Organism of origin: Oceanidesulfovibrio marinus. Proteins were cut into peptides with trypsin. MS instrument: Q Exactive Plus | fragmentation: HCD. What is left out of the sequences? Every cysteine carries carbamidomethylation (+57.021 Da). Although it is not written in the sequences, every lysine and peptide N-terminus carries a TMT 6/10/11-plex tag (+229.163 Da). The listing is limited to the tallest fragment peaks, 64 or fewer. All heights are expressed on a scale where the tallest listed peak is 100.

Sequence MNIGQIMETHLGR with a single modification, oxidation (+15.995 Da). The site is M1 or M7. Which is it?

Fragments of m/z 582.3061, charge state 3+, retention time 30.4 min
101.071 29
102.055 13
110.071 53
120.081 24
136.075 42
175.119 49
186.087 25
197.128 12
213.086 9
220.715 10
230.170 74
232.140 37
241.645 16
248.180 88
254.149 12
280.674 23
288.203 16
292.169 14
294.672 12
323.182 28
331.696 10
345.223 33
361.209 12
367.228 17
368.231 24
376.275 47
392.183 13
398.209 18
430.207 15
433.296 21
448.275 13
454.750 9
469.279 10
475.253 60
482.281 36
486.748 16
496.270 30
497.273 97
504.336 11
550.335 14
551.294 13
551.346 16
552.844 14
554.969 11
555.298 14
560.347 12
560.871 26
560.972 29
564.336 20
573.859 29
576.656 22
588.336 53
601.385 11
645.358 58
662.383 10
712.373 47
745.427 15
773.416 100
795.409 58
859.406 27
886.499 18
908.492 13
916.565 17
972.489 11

Modification site M7, peptide MNIGQIM[+15.9949]ETHLGR. M7 fits b2 at 475.253, b4 at 645.358 and b5 at 773.416; the alternative, M1, fails to.

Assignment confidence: 99%
Peak assignments:
m/z 101.07: Q immonium
m/z 102.06: E immonium
m/z 110.07: H immonium
m/z 175.12: y1
m/z 230.17: intact tag
m/z 232.14: y2
m/z 241.65: y4^2
m/z 292.17: y5^2
m/z 345.22: y3
m/z 361.21: b1
m/z 398.21: y7-64^2
m/z 430.21: y7^2
m/z 454.75: y8-64^2
m/z 475.25: b2
m/z 482.28: y4
m/z 486.75: y8^2
m/z 560.35: a3
m/z 560.97: precursor-64^3
m/z 588.34: b3
m/z 645.36: b4
m/z 712.37: y6
m/z 773.42: b5
m/z 795.41: y7-64
m/z 859.41: y7
m/z 886.50: b6
m/z 908.49: y8-64
m/z 972.49: y8